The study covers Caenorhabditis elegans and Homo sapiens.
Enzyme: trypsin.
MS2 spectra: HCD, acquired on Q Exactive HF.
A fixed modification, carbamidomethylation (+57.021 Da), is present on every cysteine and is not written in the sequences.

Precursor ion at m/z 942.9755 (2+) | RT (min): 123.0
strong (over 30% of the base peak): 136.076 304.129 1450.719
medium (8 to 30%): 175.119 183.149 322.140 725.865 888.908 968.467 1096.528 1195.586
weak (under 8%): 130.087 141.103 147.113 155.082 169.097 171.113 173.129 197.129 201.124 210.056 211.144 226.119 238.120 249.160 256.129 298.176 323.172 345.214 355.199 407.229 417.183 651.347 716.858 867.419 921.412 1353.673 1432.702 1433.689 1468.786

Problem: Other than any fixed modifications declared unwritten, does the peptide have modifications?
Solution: The answer is no.

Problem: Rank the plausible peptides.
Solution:
  ASYIPGTVQTSELSFER (prob. 0.99)

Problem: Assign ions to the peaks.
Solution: y13 = 1450.719 | immonium Y = 136.076 | b3-H2O = 304.129 | y13++ = 725.865 | b3 = 322.140 | y9 = 1096.528 | y1 = 175.119 | internal-IP-CO = 183.149 | y8 = 968.467 | y10 = 1195.586 | y12 = 1353.673 | internal-PGT = 256.129 | y7 = 867.419 | internal-IP = 211.144 | y13-H2O++ = 716.858 | y5 = 651.347 | internal-TV = 201.124 | internal-PG = 155.082 | internal-TV-CO = 173.129 | y13-NH3 = 1433.689 | y13-H2O = 1432.702 | internal-PGT-H2O = 238.120 | internal-PGTV = 355.199

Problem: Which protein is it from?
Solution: Telomere_reg-2 domain-containing protein (CELE_F55A12.5, O01756, Caenorhabditis elegans), residues 540 to 556.